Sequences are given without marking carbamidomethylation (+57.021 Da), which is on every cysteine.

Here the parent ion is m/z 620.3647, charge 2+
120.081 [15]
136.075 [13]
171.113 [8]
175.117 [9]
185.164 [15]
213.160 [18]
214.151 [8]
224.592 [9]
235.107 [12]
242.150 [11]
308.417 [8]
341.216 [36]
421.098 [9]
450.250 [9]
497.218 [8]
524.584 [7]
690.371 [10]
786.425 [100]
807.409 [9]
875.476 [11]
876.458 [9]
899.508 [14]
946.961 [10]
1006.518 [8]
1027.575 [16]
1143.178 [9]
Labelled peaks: 175.12: y1, 786.43: y6, 899.51: y7, 450.25: y7 2+, 1027.58: y8, 213.16: b2, 341.22: b3, 185.16: a2, 242.15: internal-LQ
Sequence: VLQIPLWSQR
Confidence: 90%
Other candidates: none found
PTMs: none | Theoretical neutral mass: 1238.7135 Da | Precursor mass error: +1.1 ppm | Cleavages seen: 4 of 9 | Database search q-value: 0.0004 | Protein match: Potassium channel subfamily T member 1 (Kcnt1, Q6ZPR4) | Location: 386-395 | Observed mass: 1238.715 Da

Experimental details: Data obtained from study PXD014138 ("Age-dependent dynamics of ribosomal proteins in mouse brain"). Material from Mus musculus was analysed. Recorded for this sample: strain: CD-1 IGS. Digestion protease: trypsin. Mass spectrometer: Orbitrap Fusion.